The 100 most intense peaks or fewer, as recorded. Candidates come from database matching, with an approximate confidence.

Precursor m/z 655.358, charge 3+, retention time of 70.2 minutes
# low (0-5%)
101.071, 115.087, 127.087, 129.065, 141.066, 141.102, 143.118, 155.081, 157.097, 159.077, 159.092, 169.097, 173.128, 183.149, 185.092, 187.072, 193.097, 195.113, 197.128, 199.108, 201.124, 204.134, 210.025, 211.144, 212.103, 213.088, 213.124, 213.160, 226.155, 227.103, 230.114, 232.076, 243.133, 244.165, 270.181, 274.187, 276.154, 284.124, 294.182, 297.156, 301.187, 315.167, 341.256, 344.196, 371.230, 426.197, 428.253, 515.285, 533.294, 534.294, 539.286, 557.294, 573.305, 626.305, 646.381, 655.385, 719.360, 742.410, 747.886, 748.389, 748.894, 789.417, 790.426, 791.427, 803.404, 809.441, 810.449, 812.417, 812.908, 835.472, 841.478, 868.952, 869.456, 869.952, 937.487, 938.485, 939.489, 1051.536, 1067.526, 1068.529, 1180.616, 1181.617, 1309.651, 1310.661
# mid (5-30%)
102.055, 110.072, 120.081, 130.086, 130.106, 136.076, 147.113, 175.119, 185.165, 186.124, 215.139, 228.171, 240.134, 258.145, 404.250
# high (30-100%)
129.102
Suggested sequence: VKLEGKELEEYLEKEK [confident]
Mods: none | Monoisotopic mass: 1963.0514 Da | Share of listed intensity explained: 55% | Source protein: Cleavage and polyadenylation specificity factor subunit 2 (CPSF2, Q9P2I0) | Residues: 385-400 | Protein's organism: Homo sapiens | Measured neutral mass: 1963.052 Da | Residues whose order the peaks leave open: V1-K2, G5-K6
Marked peaks: 102.055 immonium E | 129.102 y1-H2O | 130.086 y1-NH3 | 130.106 y1-H2O isotope | 136.076 immonium Y | 147.113 y1 | 211.144 b2-NH3 | 228.171 b2 | 258.145 y2-H2O | 276.154 y2 | 297.156 EGK-H2O internal | 315.167 EGK internal | 341.256 b3 | 371.230 KLE internal | 404.250 y3 | 428.253 KLEG internal | 515.285 y4-H2O | 533.294 y4 | 534.294 YLEK internal | 646.381 y5 | 747.886 y12^2 | 748.389 y12^2 isotope | 748.894 y12^2 2nd isotope | 803.404 y13-H2O^2 | 809.441 y6 | 810.449 y6 isotope | 812.417 y13^2 | 868.952 y14^2 | 869.456 y14^2 isotope | 869.952 y14^2 2nd isotope | 938.485 y7 | 939.489 y7 isotope | 1067.526 y8 | 1068.529 y8 isotope | 1180.616 y9 | 1181.617 y9 isotope | 1309.651 y10 | 1310.661 y10 isotope

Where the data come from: Sample from Homo sapiens. Experimental condition: material: peripheral blood mononuclear cells; treatment: inflammatory stimulation; extract: nuclear proteins; method: Q Exactive LC-MS/MS. Proteins were digested with trypsin. Fragmentation method: HCD.